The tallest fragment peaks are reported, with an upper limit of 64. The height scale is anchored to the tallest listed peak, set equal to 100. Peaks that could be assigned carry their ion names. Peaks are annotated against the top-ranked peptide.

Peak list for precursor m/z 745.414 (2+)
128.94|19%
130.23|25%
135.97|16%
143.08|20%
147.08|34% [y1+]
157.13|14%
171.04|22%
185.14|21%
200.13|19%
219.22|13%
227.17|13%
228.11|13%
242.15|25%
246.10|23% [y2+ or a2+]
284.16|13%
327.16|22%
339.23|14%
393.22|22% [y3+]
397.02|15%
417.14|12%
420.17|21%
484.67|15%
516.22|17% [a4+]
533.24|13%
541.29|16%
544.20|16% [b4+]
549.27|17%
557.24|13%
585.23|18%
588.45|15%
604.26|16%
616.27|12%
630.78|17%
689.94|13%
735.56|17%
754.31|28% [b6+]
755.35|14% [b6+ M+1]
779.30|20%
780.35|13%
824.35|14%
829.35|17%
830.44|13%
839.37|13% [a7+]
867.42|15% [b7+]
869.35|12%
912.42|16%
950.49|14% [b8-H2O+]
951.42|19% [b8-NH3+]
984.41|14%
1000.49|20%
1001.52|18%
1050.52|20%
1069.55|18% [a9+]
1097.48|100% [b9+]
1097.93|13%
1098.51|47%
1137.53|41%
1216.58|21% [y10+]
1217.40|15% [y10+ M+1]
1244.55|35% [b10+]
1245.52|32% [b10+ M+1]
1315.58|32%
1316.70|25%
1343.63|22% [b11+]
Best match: LC[+57.0215]NRPLLTEFVK
Conf.: 99%
PTMs: carbamidomethylation on C2
Formula: C67H112N18O18S
Calculated monoisotopic mass: 1488.8123 Da
Matched intensity: 35%
Bond coverage: 7 of 11
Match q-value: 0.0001
Species: Trichodesmium erythraeum
Order not fixed by the main ion series: L1-C2, N3-R4, P5-L6, T8-E9

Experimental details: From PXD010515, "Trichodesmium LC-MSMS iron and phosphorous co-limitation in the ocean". Sample: Trichodesmium erythraeum IMS101. Conditions of this sample: strain: IMS101. Digestion protease: trypsin. The measurements were made on Orbitrap Fusion. Expect fragment mass errors of up to 0.5 m/z.